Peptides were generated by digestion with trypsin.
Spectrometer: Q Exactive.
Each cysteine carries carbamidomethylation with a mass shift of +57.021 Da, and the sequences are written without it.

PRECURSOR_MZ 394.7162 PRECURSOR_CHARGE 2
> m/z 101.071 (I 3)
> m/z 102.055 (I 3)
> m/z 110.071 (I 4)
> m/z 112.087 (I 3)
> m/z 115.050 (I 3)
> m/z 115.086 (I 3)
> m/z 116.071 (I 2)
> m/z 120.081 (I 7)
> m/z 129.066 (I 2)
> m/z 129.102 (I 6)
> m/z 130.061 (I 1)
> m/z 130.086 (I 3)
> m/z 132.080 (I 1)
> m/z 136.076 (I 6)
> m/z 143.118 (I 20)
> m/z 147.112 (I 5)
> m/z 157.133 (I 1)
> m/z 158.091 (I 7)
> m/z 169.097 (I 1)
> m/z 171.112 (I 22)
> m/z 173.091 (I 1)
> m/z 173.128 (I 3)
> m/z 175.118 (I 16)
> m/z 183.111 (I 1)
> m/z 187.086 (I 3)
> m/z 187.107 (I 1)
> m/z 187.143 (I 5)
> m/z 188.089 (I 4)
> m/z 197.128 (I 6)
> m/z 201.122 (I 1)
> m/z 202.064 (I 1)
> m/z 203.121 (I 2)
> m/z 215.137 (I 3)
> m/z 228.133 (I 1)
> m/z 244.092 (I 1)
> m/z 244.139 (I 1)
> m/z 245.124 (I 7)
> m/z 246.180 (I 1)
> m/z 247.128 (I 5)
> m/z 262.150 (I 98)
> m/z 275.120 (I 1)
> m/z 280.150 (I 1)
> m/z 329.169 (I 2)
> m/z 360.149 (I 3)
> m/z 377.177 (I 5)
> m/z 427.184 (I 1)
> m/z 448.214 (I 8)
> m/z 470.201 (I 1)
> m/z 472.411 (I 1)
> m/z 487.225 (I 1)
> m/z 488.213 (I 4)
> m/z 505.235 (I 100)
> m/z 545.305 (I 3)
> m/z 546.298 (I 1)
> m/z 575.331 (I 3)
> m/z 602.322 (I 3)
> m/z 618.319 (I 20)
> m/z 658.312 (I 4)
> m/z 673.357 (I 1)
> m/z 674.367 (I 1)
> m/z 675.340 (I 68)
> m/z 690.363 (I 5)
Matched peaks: 175.118 (y1), 262.150 (y2), 377.177 (y3), 448.214 (y4), 505.235 (y5), 618.319 (y6), 675.340 (y7), 171.112 (b2), 158.091 (y1-NH3), 244.139 (y2-H2O), 245.124 (y2-NH3), 360.149 (y3-NH3), 487.225 (y5-H2O), 488.213 (y5-NH3), 658.312 (y7-NH3), 329.169 (y7-H2O 2+), 143.118 (a2), 101.071 (int. GA-CO), 129.066 (int. GA), 228.133 (int. GIG), 244.092 (int. GAD), 112.087 (imm(R-NH3))
Peptide: LGIGADSR
P(correct): 99%
Modified residues: none | Formula: C32H57N11O12 | Share of listed intensity explained: 79% | Cleavages seen: 7 of 7 | Observed mass: 787.418 Da | Residues the ladder does not order: none